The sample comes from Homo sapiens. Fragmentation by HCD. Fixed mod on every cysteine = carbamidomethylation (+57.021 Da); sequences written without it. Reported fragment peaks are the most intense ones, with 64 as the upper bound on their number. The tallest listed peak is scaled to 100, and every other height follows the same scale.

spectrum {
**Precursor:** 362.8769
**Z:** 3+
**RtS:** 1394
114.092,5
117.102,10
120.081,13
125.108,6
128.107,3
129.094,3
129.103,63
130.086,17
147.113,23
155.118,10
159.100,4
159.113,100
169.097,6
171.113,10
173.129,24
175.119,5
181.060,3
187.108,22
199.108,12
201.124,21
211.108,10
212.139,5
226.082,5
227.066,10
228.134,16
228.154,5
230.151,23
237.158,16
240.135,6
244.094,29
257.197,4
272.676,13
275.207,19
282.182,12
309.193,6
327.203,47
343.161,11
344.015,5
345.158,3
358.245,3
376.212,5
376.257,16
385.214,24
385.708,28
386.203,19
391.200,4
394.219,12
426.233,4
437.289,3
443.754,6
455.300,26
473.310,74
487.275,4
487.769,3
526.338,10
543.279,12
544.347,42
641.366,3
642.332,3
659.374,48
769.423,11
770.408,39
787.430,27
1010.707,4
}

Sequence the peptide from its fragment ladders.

Precursor at m/z 362.8769 and 3+, hence neutral mass 1085.609 Da.

y ladder as read from the C-terminus, with water plus a proton (19.018) as the base:
y1 147.113: +128.095 = K
y2 275.207: +128.094 = K
y3 376.257: +101.050 = T
y4 473.310: +97.053 = P
y5 544.347: +71.037 = A
y6 659.374: +115.027 = D
y7 787.430: +128.056 = Q
Step from the last y ion to MH+: 299.19 = an unread stretch

b series (read from the N-terminus; start 1.007, a proton):
b2 201.124: +200.117 = a gap that could be L/I + S, or T + V
b(n) 543.279: +342.155 = an unread stretch

Joining the ladders at b 201.124 and y 787.430: 99.07 = V

Reading, N- to C-terminus: [200.117 Da]VQDAPTKK (unresolved stretches are given as masses).

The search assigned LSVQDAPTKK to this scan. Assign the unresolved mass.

The gap of 200.117 is LS, calculated 200.116.
Peptide mass: 1085.608 Da (calculated).

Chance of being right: 99%
Identified fragments: y1-H2O 129.103 | y1-NH3 130.086 | y1 147.113 | internal SV-CO 159.113 | internal AP 169.097 | internal PT-CO 171.113 | a2 173.129 | internal SV 187.108 | internal PT 199.108 | b2 201.124 | internal TK-H2O 212.139 | internal VQ 228.134 | y4-H2O²⁺ 228.154 | internal TK 230.151 | y4²⁺ 237.158 | internal QD 244.094 | y2-H2O 257.197 | y5²⁺ 272.676 | y2 275.207 | b3-H2O 282.182 | internal PTK-H2O 309.193 | internal PTK 327.203 | internal VQD 343.161 | y3-H2O 358.245 | y3 376.257 | y7-H2O²⁺ 385.214 | y7-NH3²⁺ 385.708 | y7²⁺ 394.219 | y8²⁺ 443.754 | y4-H2O 455.300 | y4 473.310 | y9²⁺ 487.275 | y5-H2O 526.338 | b5 543.279 | y5 544.347 | y6-H2O 641.366 | y6 659.374 | y7-H2O 769.423 | y7-NH3 770.408 | y7 787.430